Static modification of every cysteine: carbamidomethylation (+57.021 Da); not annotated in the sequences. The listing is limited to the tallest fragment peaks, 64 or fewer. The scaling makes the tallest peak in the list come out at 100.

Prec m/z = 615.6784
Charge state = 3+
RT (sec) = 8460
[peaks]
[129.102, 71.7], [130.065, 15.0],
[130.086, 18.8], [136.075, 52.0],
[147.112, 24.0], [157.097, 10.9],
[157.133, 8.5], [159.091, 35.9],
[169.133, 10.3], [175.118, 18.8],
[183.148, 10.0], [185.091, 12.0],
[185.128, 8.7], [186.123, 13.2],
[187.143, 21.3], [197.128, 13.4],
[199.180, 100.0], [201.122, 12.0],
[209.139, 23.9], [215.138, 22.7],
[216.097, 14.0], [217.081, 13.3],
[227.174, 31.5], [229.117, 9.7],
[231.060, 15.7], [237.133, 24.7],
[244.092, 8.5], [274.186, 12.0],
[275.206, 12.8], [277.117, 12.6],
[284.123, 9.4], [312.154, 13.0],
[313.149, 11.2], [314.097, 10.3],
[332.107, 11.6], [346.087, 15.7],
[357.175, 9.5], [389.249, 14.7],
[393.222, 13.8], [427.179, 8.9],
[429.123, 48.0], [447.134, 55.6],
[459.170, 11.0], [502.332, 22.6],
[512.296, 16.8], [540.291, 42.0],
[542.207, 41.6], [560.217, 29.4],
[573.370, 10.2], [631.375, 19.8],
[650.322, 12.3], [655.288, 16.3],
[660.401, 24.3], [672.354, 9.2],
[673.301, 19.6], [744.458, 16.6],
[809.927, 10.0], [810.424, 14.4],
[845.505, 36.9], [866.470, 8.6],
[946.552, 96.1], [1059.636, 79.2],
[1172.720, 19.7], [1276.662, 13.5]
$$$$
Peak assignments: 147.112 (y1 +K), 275.206 (y2 +K), 502.332 (y4 +NL), 631.375 (y5 +E), 744.458 (y6 +L), 845.505 (y7 +T), 946.552 (y8 +T), 1059.636 (y9 +I), 1172.720 (y10 +I), 809.927 (y14^2+), 866.470 (y15^2+ +L), 227.174 (b2 +IL), 673.301 (b6), 129.102 (y1-H2O), 130.086 (y1-NH3), 655.288 (b6-H2O), 199.180 (a2), 314.097 (int(DDT-H2O)), 332.107 (int(DDT)), 346.087 (int(DDD)), 357.175 (int(LEN)), 447.134 (int(DDDT)), 459.170 (int(LDDD)), 810.424 (y14^2+ M+1)
Suggested sequence: ILDDDTIITTLENLKK (secure)
Molecular formula: C81H141N19O29 | Explained intensity: 51% | Backbone bonds with an ion: 11 of 15 | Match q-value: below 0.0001 | Order not shown by the fragments: D3-T6, N13-L14

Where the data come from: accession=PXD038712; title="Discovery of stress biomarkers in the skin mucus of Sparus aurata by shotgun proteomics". Sampled organism(s): Sparus aurata. Sample conditions: material: skin mucus; treatment: hypoxia. Digestion of the proteins employed trypsin. The spectra were recorded on Q Exactive.